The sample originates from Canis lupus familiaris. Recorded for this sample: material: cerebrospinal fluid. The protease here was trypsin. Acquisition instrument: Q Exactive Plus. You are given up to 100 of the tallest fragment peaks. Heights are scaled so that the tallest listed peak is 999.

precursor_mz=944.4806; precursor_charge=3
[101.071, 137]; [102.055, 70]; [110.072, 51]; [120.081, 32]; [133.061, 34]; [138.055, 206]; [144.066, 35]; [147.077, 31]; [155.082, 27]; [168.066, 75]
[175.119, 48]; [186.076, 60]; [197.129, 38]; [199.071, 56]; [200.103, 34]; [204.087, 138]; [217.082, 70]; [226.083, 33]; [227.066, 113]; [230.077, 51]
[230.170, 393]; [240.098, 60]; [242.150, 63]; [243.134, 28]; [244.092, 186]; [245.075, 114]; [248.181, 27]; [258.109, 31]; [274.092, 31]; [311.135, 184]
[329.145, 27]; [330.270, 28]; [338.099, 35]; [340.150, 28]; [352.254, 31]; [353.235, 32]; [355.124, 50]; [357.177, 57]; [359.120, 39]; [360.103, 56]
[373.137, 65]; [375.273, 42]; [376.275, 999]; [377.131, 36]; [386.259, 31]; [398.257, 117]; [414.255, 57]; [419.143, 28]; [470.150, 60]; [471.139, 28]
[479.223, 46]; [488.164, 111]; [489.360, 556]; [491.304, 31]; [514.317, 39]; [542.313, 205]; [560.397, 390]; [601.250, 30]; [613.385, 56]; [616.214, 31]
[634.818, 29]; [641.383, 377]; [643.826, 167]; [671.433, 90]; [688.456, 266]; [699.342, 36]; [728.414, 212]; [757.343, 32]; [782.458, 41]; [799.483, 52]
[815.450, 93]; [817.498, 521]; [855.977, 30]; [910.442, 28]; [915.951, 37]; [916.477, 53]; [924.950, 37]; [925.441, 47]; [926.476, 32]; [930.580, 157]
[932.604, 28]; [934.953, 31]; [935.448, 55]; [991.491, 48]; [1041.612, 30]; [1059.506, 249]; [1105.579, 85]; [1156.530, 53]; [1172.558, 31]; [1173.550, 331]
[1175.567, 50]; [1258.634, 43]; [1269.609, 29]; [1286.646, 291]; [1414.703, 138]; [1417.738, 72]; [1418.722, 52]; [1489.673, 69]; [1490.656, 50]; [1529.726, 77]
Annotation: 376.275 y1 +K[TMT6plex]; 489.360 y2 +I; 560.397 y3 +A; 688.456 y4 +Q; 817.498 y5 +E; 930.580 y6 +I; 1417.738 y10; 414.255 b2 +[TMT6plex]-PS; 542.313 b3 +Q; 641.383 b4 +V; 728.414 b5 +S; 815.450 b6 +S; 1059.506 b8 +ED; 1173.550 b9 +N; 1286.646 b10 +L; 1414.703 b11 +Q; 1529.726 b12 +D; 671.433 y4-NH3; 799.483 y5-H2O; 1041.612 y7-NH3; 926.476 b7-H2O; 1156.530 b9-NH3; 1269.609 b10-NH3; 386.259 a2; 514.317 a3; 613.385 a4; 199.071 int. SE-H2O; 200.103 int. QA; 217.082 int. SE; 227.066 int. ED-H2O; 230.077 int. DN; 240.098 int. EQ-H2O; 242.150 int. LQ; 243.134 int. IE; 244.092 int. QD; 245.075 int. ED; 258.109 int. EQ; 311.135 int. EQA-H2O; 329.145 int. EQA; 355.124 int. QDE-H2O; 357.177 int. LQD; 359.120 int. EDN; 360.103 int. DED; 373.137 int. QDE; 419.143 int. SSED; 488.164 int. QDED; 101.071 imm Q; 102.055 imm E; 230.170 whole tag
Peptide call: [TMT6plex]-PSQVSSEDNLQDEDQIEQAIK[TMT6plex] - 99%
PTMs: a TMT 6/10/11-plex tag on the N-terminus and a TMT 6/10/11-plex tag on K21
Chemical formula: C113[13C]8H197N29[15N]2O46
Theoretical neutral mass: 2830.4238 Da
Error: -1.4 ppm
Share of listed intensity explained: 75%
Backbone bonds with an ion: 16 of 20
Source protein: Secretogranin-2 (SCG2, A0A8I3NTU0)
Protein positions: 529-549
Measured neutral mass: 2830.420 Da
Specificity: one end was not made by the enzyme
Residues whose order the peaks leave open: P1-S2, E7-D8, E13-Q15